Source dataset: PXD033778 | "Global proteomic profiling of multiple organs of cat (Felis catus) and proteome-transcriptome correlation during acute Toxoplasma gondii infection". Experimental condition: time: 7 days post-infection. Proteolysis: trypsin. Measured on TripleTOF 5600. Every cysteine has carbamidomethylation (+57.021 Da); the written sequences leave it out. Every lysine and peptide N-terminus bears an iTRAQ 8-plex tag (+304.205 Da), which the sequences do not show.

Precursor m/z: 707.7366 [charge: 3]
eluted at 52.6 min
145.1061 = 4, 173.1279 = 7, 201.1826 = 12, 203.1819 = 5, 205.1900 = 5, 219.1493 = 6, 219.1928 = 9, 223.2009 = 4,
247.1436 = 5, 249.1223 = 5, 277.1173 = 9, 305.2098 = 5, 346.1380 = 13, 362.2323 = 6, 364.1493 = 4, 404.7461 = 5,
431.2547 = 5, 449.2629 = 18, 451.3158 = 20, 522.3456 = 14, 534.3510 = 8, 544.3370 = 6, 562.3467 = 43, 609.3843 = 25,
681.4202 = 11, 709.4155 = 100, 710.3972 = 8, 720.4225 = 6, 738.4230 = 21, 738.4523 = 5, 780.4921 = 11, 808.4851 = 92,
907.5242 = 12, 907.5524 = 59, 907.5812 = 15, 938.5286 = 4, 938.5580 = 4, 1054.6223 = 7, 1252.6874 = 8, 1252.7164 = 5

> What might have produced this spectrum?
GSIFVVFESIESAK [almost certain]

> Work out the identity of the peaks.
709.42: b4; 808.49: b5; 907.55: b6; 562.35: b3; 609.38: y3; 738.42: y4; 451.32: y1; 449.26: b2; 522.35: y2; 346.14: FES-H2O internal; 681.42: a4; 780.49: a5; 277.12: FE internal; 534.35: a3; 1252.69: b9-H2O; 1054.62: b7; 362.23: b1; 720.42: y4-H2O; 544.34: b3-H2O; 219.15: FV-CO internal; 305.21: intact tag; 247.14: FV internal; 249.12: FE-CO internal; 431.25: b2-H2O; 364.15: FES internal

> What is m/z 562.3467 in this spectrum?
The signal at m/z 562.3467 corresponds to b3, namely the first 3 residues (GSI), charge 1+.

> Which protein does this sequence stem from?
Small RNA binding exonuclease protection factor La (SSB, A0ABI7ZJN1), residues 152 to 165.

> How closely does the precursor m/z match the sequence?
We calculate m/z 707.7399, so the error is -4.7 ppm.